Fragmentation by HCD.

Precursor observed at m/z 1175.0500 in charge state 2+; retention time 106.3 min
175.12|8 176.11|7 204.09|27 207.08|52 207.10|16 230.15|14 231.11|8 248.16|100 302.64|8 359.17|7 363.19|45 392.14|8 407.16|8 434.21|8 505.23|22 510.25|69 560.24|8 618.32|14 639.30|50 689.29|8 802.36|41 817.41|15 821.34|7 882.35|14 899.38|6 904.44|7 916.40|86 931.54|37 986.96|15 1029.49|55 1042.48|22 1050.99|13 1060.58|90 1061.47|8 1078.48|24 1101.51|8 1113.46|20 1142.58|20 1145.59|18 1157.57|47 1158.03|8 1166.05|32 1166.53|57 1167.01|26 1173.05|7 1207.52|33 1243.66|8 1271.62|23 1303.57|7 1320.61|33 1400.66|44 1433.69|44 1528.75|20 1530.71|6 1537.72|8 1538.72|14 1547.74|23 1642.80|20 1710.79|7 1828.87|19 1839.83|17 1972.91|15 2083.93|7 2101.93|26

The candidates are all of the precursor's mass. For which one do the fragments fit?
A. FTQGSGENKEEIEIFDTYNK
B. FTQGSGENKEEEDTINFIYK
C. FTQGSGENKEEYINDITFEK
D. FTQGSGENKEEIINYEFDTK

The peptide is FTQGSGENKEEIINYEFDTK (D). Matched b and y ions stand at 16 for A, 14 for B, 14 for C and 27 for D.

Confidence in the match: 99%
Fragment assignments: y2+ (248.16) | y7+ (916.40) | y4+ (510.25) | p-NH3++ (1166.53) | y8+ (1029.49) | y5+ (639.30) | y3+ (363.19) | b13+ (1433.69) | y11+ (1400.66) | y6+ (802.36) | b12+ (1320.61) | b11+ (1207.52) | p-H2O++ (1166.05) | b18+ (2101.93) | b10+ (1078.48) | y10+ (1271.62) | b14+ (1547.74) | y9+ (1142.58) | y12+ (1528.75) | y13+ (1642.80) | y15+ (1828.87) | b16+ (1839.83) | y17+ (1972.91) | y17++ (986.96) | y2-H2O+ (230.15) | y18++ (1050.99) | NYE internal (407.16) | b4+ (434.21) | EFD internal (392.14) | b7-H2O+ (689.29) | y19++ (1101.51) | b2-H2O+ (231.11) | b6-H2O+ (560.24) | b15+ (1710.79) | b12-NH3+ (1303.57) | b18-H2O+ (2083.93) | b8+ (821.34) | b3-H2O+ (359.17) | y7-NH3+ (899.38) | b14-NH3+ (1530.71)